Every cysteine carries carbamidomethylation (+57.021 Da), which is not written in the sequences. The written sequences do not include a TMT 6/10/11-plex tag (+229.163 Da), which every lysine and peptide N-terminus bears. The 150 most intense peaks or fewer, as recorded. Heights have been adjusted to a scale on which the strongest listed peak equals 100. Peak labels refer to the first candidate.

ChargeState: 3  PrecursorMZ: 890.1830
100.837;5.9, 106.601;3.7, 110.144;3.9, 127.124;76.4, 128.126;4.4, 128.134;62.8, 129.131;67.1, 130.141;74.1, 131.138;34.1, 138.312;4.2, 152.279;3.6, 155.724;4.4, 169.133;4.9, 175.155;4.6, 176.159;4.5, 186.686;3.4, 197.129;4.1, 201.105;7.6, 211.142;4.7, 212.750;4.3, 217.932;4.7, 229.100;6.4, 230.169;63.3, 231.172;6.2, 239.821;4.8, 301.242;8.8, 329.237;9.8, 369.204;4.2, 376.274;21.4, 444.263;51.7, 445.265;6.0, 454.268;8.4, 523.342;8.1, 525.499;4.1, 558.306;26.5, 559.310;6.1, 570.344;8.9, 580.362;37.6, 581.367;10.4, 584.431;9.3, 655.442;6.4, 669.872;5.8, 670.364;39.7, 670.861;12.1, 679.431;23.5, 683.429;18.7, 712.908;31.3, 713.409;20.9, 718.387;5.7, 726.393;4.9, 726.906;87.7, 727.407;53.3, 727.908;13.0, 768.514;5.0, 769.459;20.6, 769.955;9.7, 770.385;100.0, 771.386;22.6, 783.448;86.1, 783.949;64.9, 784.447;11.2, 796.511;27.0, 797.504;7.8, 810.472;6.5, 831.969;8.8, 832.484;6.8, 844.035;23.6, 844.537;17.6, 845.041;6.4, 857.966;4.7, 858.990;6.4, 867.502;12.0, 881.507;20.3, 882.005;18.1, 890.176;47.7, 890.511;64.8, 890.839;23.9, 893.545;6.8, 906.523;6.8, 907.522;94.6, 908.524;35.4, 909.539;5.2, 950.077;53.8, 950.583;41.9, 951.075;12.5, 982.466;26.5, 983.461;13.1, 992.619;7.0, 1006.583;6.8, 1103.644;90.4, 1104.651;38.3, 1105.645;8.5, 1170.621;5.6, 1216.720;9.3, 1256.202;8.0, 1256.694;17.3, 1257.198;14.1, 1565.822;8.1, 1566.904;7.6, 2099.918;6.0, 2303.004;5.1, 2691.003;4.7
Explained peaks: 376.274 (y1 +K), 523.342 (y2 +F), 580.362 (y3 +G), 679.431 (y4 +V), 810.472 (y5 +M), 907.522 (y6 +P), 454.268 (y6++), 1006.583 (y7 +V), 1103.644 (y8 +P), 1216.720 (y9 +I), 844.035 (y11++ +KL), 950.077 (y13++ +PD), 329.237 (b1 +V), 444.263 (b2 +D), 558.306 (b3 +N), 770.385 (b5 +PD), 982.466 (b7 +PD), 670.364 (b8++ +K), 726.906 (b9++ +L), 783.448 (b10++ +I), 831.969 (b11++ +P), 881.507 (b12++ +V), 718.387 (b9-NH3++), 301.242 (a1), 890.176 (p+++), 169.133 (int(PV-CO)), 197.129 (int(PV)), 201.105 (int(PM-CO)), 211.142 (int(IP)), 229.100 (int(PM)), 570.344 (int(PDK)), 584.431 (int(KLI)), 683.429 (int(PDKL)), 796.511 (int(PDKLI)), 230.169 (intact tag), 127.124 (reporter), 128.126 (reporter), 128.134 (reporter), 129.131 (reporter), 130.141 (reporter), 131.138 (reporter), 231.172 (intact tag 13C), 445.265 (b2 13C), 559.310 (b3 13C), 581.367 (y3 13C), 670.861 (b8++ 13C), 727.407 (b9++ 13C), 727.908 (b9++ 13C2), 771.386 (b5 13C), 783.949 (b10++ 13C), 784.447 (b10++ 13C2), 844.537 (y11++ 13C), 845.041 (y11++ 13C2), 882.005 (b12++ 13C), 890.511 (p+++ 13C), 890.839 (p+++ 13C2), 908.524 (y6 13C), 950.583 (y13++ 13C), 983.461 (b7 13C), 1104.651 (y8 13C), 1105.645 (y8 13C2)
Candidates:
1. VDNPDPDKLIPVPMVGFK, probability 0.99
PTMs: only the fixed ones; Formula: C115[13C]12H205N24[15N]3O32S; Calculated monoisotopic mass: 2667.5278 Da; Intensity explained: 85%; Bond coverage: 15 of 17; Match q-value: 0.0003; Protein's organism: Gallus gallus; Observed mass: 2667.527 Da; Residues the ladder does not order: P4-D5, P6-D7

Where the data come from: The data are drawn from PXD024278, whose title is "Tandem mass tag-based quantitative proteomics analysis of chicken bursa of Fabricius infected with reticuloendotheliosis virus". Sample source (organism): Gallus gallus. The sample: strain: specific-pathogen-free chicken; material: bursa of Fabricius; fraction: 8. Protease for the digest: trypsin. Fragment spectra were generated by HCD and measured on Q Exactive Plus.